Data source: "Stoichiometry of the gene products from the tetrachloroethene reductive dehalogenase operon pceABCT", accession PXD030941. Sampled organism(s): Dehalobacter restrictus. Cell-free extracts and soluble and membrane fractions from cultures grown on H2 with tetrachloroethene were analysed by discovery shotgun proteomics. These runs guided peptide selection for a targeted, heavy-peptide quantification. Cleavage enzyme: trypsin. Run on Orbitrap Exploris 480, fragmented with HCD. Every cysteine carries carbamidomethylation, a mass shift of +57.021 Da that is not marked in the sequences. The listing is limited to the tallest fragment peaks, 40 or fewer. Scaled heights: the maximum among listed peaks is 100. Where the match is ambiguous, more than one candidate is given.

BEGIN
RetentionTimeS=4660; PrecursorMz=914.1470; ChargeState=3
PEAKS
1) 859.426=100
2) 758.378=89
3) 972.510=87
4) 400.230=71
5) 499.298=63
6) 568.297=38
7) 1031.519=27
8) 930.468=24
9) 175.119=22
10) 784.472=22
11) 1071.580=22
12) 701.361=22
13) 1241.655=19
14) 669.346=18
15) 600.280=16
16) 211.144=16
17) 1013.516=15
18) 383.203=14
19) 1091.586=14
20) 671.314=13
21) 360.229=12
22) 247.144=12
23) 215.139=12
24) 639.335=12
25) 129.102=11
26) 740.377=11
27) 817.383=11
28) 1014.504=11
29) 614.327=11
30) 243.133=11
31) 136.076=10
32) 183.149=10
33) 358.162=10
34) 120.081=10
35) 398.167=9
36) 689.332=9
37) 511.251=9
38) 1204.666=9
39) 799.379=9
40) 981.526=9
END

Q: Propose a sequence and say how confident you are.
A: GTGMSALAQITPLIEDAVITGSDVPQR (0.99)

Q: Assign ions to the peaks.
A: 175.119 -> y1, 400.230 -> y3, 499.298 -> y4, 614.327 -> y5, 701.361 -> y6, 758.378 -> y7, 859.426 -> y8, 972.510 -> y9, 1071.580 -> y10, 689.332 -> b8, 817.383 -> b9, 930.468 -> b10, 1031.519 -> b11, 1241.655 -> b13, 383.203 -> y3-NH3, 600.280 -> b7-H2O, 671.314 -> b8-H2O, 799.379 -> b9-H2O, 1013.516 -> b11-H2O, 183.149 -> internal PL-CO, 211.144 -> internal PL, 215.139 -> internal IT, 243.133 -> internal IE, 358.162 -> internal IED, 568.297 -> internal PLIED, 639.335 -> internal PLIEDA

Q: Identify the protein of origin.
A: UDP-N-acetylmuramate--L-alanine ligase (murC, A0A857DGT9), residues 12 to 38.

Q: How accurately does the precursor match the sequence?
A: The m/z calculates to 914.1444, so the error is +2.9 ppm.

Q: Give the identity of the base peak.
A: m/z 859.426 represents y8, namely the last 8 residues (TGSDVPQR), charge 1+.